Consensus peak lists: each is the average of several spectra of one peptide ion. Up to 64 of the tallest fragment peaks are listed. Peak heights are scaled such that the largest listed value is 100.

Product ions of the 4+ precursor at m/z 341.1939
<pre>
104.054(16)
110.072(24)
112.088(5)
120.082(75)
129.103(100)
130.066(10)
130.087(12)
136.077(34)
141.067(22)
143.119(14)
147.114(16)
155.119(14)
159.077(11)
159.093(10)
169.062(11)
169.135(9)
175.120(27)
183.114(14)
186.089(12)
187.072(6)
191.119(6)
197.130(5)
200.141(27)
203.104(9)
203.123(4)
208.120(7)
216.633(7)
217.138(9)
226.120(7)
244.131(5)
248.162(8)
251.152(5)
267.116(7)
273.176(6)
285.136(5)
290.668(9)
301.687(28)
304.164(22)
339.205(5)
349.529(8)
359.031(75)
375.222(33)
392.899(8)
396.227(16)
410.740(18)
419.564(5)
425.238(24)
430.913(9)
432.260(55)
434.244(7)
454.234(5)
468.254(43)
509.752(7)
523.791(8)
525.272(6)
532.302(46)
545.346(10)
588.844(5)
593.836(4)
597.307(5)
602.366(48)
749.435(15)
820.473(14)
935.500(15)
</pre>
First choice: ANLKDAFGIKER
ID confidence: high, 99%
Mods: none; Molecular formula: C60H100N18O18; Cleavages seen: 11 of 11; Source protein: Ribosome maturation factor RimM (rimM, P0A7X6)
Assignments:
<pre>
104.054(16) "?"
110.072(24) "?"
112.088(5) "Imm-R-NH3"
120.082(75) "Imm-F"
129.103(100) "?"
130.066(10) "?"
130.087(12) "?"
136.077(34) "?"
141.067(22) "?"
143.119(14) "?"
147.114(16) "?"
155.119(14) "?"
159.077(11) "internal DA-CO"
159.093(10) "?"
169.062(11) "b2-NH3"
169.135(9) "?"
175.120(27) "y1"
183.114(14) "?"
186.089(12) "b2"
187.072(6) "internal DA"
191.119(6) "?"
197.130(5) "?"
200.141(27) "?"
203.104(9) "?"
203.123(4) "?"
208.120(7) "y3-NH3++"
216.633(7) "y3++"
217.138(9) "?"
226.120(7) "?"
244.131(5) "internal KD"
248.162(8) "?"
251.152(5) "?"
267.116(7) "?"
273.176(6) "y4++"
285.136(5) "?"
290.668(9) "?"
301.687(28) "y5++"
304.164(22) "y2"
339.205(5) "?"
349.529(8) "?"
359.031(75) "?"
375.222(33) "y6++"
392.899(8) "y10+++"
396.227(16) "?"
410.740(18) "y7++"
419.564(5) "?"
425.238(24) "?"
430.913(9) "y11+++"
432.260(55) "y3"
434.244(7) "?"
454.234(5) "?"
468.254(43) "y8++"
509.752(7) "?"
523.791(8) "y9-NH3++"
525.272(6) "b5-NH3"
532.302(46) "y9++"
545.346(10) "y4"
588.844(5) "y10++"
593.836(4) "?"
597.307(5) "?"
602.366(48) "y5"
749.435(15) "y6"
820.473(14) "y7"
935.500(15) "y8"
</pre>

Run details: The sample is from Escherichia coli. Peptide fragmentation: HCD.